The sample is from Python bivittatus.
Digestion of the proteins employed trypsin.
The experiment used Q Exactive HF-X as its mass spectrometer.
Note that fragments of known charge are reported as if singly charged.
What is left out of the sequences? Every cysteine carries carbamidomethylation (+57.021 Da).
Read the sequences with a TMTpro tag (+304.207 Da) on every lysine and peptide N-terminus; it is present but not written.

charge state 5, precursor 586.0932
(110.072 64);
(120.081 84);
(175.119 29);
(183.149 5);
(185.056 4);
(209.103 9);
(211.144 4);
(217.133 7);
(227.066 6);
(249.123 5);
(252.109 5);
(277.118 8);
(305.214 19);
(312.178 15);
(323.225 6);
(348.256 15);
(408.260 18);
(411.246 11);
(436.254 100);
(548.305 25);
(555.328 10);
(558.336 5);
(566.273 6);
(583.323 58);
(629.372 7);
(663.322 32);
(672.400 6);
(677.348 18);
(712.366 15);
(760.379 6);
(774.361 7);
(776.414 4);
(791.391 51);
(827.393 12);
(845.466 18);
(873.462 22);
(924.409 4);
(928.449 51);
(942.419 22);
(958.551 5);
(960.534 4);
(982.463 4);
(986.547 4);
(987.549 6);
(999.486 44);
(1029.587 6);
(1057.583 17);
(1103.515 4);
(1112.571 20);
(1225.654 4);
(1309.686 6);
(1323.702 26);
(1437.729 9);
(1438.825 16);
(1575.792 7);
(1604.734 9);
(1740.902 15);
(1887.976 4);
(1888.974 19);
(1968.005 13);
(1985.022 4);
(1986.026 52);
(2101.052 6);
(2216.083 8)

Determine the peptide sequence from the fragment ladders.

The precursor, m/z 586.0932 with charge state 5+, has neutral mass 2925.430 Da.

Stepping through the y ions from the C-terminus, beginning from water plus a proton (19.018):
y1 175.119: +156.101 = R
y2 312.178: +137.059 = H
y3 411.246: +99.068 = V
y4 548.305: +137.059 = H
y5 677.348: +129.043 = E
y6 791.391: +114.043 = N
y7 928.449: +137.058 = H
y8 999.486: +71.037 = A
y9 1112.571: +113.085 = L/I
y10 1225.654: +113.083 = L/I
y12 1437.729: +212.075 = a gap consistent with D + P
y14 1740.902: +303.173 = a gap consistent with F + R
y15 1887.976: +147.074 = F
y16 1985.022: +97.046 = P
Interval from the last y ion to the full peptide (MH+): 941.41 = a gap, not read here

Reading from the N-terminal end, the b series starts at a proton (1.007):
b1 436.254: +435.247 = M with the terminal +304.21
b2 583.323: +147.069 = F
b3 712.366: +129.043 = E
b4 827.393: +115.027 = D
b5 942.419: +115.026 = D
b? 1604.734: +662.315 = a gap, not read here

Across the two ladders, b 1604.734 to the complement of y 1437.729: 115.02 = D
Across the two ladders, b 1604.734 to the complement of y 1225.654: 97.06 = P

Result: MFEDDPF(303.173 Da)DPLLAHNEHVHR, incomplete where a mass is shown. Each L may be isoleucine.

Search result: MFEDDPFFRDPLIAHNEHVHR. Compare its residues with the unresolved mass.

303.173 Da is FR, whose residues add up to 303.170.
Peptide mass: 2925.431 Da (calculated).

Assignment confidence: 99%
Ion assignments: 110.072 -> Imm-H, 120.081 -> Imm-F, 175.119 -> y1, 183.149 -> PL-CO internal, 209.103 -> AH internal, 211.144 -> PL internal, 249.123 -> FE-CO internal, 252.109 -> HN internal, 277.118 -> FE internal, 305.214 -> whole tag, 312.178 -> y2, 408.260 -> a1, 411.246 -> y3, 436.254 -> b1, 548.305 -> y4, 555.328 -> a2, 566.273 -> FFRD internal, 583.323 -> b2, 663.322 -> PFFRD internal, 677.348 -> y5, 712.366 -> b3, 760.379 -> PFFRDP internal, 774.361 -> y6-NH3, 791.391 -> y6, 827.393 -> b4, 924.409 -> b5-H2O, 928.449 -> y7, 942.419 -> b5, 982.463 -> y8-NH3, 999.486 -> y8, 1112.571 -> y9, 1225.654 -> y10, 1437.729 -> y12, 1604.734 -> b10, 1740.902 -> y14, 1887.976 -> y15, 1968.005 -> y16-NH3, 1985.022 -> y16